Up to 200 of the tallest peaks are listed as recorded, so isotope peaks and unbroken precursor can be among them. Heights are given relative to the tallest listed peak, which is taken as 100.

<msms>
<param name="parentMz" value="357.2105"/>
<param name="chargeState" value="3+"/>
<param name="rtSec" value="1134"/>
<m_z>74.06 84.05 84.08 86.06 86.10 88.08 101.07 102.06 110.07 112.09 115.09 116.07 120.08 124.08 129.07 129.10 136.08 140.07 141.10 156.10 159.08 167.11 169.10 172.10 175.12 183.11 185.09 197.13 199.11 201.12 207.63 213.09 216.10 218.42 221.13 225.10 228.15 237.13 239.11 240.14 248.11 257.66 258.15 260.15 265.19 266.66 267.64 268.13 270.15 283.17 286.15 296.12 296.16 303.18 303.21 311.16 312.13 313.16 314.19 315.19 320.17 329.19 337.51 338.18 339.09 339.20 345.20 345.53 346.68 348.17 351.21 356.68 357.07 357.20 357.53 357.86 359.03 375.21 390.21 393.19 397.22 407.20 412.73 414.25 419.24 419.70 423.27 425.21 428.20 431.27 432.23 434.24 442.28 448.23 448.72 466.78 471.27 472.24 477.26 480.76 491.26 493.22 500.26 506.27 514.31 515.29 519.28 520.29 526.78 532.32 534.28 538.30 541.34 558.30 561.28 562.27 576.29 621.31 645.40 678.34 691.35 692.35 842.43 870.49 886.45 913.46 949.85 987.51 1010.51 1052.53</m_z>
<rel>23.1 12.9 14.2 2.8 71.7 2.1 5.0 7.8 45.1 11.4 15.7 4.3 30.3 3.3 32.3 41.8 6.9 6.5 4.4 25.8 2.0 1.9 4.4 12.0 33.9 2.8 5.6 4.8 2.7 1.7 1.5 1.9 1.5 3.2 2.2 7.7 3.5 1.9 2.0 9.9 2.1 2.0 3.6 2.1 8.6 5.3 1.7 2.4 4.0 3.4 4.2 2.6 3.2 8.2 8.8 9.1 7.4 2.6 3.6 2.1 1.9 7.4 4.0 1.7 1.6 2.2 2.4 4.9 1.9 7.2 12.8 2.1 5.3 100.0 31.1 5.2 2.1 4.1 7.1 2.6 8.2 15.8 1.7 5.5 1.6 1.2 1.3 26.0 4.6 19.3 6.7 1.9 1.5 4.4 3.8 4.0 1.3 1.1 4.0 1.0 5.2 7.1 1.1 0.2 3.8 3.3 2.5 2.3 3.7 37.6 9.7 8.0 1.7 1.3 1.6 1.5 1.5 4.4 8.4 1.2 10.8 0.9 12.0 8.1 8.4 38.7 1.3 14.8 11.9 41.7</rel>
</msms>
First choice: HSSLLTQKR
Est. probability: 99%
Chemical formula: C45H80N16O14
Calculated monoisotopic mass: 1068.6040 Da
Mass error: +5.3 ppm
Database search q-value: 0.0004
Protein's organism: Homo sapiens
Measured neutral mass: 1068.610 Da
Residues the ladder does not order: none
Explained peaks: T immonium = 74.06; Q-NH3 immonium = 84.05; K-NH3 immonium = 84.08; L/I immonium = 86.10; Q immonium = 101.07; H immonium = 110.07; R-NH3 immonium = 112.09; y1 = 175.12; y3-NH3++ = 207.63; b2 = 225.10; y4-H2O++ = 257.66; y4-NH3++ = 258.15; y4++ = 266.66; y2 = 303.21; b3 = 312.13; b6++ = 320.17; parent-H2O+++ = 351.21; a4 = 397.22; b4-H2O = 407.20; y3-NH3 = 414.25; y7++ = 423.27; b4 = 425.21; y3 = 431.27; y8++ = 466.78; y4-H2O = 514.31; y4-NH3 = 515.29; b5-H2O = 520.29; y4 = 532.32; b5 = 538.30; y5 = 645.40

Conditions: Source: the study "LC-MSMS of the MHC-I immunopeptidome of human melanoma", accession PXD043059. Sample origin: Homo sapiens. The sample: extract: MHC class I immunoprecipitated peptides. Protease treatment was omitted before the peptides were measured. MS instrument: orbitrap.